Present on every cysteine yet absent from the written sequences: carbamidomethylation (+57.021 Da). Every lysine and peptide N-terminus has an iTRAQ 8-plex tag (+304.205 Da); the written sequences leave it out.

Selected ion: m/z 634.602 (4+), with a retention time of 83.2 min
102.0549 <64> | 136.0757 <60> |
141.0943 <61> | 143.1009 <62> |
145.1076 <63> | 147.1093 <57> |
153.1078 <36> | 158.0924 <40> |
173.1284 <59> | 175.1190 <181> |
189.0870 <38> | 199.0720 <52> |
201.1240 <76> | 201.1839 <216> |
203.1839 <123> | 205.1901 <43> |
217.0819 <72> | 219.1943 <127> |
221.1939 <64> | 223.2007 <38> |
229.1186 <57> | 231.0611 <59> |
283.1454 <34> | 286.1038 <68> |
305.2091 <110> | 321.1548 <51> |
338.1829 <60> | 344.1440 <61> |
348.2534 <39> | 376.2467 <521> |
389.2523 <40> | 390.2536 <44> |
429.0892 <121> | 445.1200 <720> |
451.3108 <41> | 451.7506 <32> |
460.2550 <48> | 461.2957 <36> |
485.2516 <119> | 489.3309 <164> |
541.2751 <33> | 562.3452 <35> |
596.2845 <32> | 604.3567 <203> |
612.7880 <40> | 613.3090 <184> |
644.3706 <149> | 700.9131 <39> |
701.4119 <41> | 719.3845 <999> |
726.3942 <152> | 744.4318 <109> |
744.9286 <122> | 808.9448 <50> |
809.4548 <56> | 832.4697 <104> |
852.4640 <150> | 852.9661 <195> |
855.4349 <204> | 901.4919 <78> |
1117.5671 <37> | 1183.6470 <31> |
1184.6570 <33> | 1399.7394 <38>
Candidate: ALDDISESIKELQFYR
Chance of being right: 0.99
Molecular formula: C100[13C]14H183N27[15N]2O35; Share of listed intensity explained: 68%; Backbone bonds with an ion: 15 of 15; Protein: Oligoribonuclease, mitochondrial (Rexo2, Q5U1X1); Residues: 196-211; Neutral mass: 2534.379 Da; Stretches of unproven order: none
Marked peaks: 719.3845: b4, 376.2467: b1, 855.4349: y6, 604.3567: b3, 852.9661: y11++ isotope, 613.3090: y4, 175.1190: y1, 489.3309: b2, 726.3942: y5, 852.4640: y11++, 644.3706: y7++, 744.9286: y9++ isotope, 485.2516: y3, 305.2091: tag ion, 744.4318: y9++, 832.4697: b5, 901.4919: b6-H2O, 201.1240: IS internal, 217.0819: SE internal, 102.0549: immonium E, 344.1440: LDD internal, 338.1829: y2, 136.0757: immonium Y, 173.1284: IS-CO internal, 231.0611: DD internal, 229.1186: LD internal, 809.4548: y10++ isotope, 199.0720: SE-H2O internal, 321.1548: y2-NH3, 808.9448: y10++, 701.4119: y8++ isotope, 158.0924: y1-NH3, 348.2534: a1, 700.9131: y8++, 189.0870: SE-CO internal, 1117.5671: b8-H2O, 562.3452: KE internal, 596.2845: y4-NH3

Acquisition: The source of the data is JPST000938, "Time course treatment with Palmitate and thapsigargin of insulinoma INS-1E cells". Sample from Rattus rattus. The sample: material: INS-1E insulinoma cells; strain: INS-1E. Cleavage enzyme: trypsin. Fragmentation by HCD; spectra measured on LTQ Orbitrap Velos.